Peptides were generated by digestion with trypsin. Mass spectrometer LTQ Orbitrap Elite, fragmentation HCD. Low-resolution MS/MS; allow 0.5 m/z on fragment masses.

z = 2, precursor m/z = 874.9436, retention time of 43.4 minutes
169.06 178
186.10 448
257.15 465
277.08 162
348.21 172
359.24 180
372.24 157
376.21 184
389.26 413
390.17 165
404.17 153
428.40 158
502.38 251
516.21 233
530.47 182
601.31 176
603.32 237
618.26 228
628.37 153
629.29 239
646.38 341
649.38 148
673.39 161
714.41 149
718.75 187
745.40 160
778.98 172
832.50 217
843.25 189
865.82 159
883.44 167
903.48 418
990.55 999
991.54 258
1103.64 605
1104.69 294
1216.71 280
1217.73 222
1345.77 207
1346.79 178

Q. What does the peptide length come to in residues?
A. Residue count: 16.

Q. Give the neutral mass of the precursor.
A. 1747.873 Da [(m/z − 1.00728) × 2].

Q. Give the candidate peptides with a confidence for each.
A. ANAFELISANDTLNQK, 99%

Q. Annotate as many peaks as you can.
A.
- 990.55: y9
- 1103.64: y10
- 257.15: b3
- 186.10: b2
- 903.48: y8
- 389.26: y3
- 646.38: b6
- 1104.69: y10 M+1
- 1216.71: y11
- 991.54: y9 M+1
- 502.38: y4
- 629.29: b6-NH3
- 603.32: y5
- 516.21: b5-NH3
- 1217.73: y11 M+1
- 832.50: y7
- 1345.77: y12
- 376.21: a4
- 169.06: b2-NH3
- 1346.79: y12 M+1
- 673.39: y12++
- 865.82: p-H2O++
- 372.24: y3-NH3
- 404.17: b4
- 628.37: b6-H2O